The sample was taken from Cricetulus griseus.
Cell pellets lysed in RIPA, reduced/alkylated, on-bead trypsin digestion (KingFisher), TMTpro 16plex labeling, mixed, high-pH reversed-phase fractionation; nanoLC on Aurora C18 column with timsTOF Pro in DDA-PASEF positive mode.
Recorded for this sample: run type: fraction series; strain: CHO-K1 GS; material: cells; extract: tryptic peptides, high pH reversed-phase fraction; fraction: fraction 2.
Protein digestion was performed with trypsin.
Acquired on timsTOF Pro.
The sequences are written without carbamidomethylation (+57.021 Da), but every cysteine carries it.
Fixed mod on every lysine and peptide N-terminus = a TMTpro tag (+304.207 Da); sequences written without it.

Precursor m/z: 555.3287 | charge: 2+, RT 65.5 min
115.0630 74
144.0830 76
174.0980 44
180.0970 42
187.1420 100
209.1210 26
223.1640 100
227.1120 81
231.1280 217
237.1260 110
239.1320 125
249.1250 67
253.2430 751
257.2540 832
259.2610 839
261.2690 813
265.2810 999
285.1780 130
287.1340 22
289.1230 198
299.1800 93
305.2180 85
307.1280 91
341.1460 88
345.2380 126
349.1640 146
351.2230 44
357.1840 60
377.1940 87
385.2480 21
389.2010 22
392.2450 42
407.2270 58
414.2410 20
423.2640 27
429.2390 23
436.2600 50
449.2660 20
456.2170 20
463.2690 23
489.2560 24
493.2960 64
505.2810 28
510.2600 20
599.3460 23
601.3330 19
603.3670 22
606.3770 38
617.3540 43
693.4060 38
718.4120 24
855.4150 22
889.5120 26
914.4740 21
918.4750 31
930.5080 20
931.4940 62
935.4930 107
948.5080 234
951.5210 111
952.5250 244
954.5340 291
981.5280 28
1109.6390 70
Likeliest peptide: STLSLER (confidence 90%)
Modifications: only the fixed ones; Mass error: +1.4 ppm; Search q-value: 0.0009; Measured neutral mass: 1108.643 Da; Residues whose order the peaks leave open: L5-R7
Labelled peaks:
prec 1109.64
b2 493.30
y5 617.35
b1 392.25
b4 693.41
b3 606.38
y6 718.41
y5-H2O 599.35
y2-NH3 287.13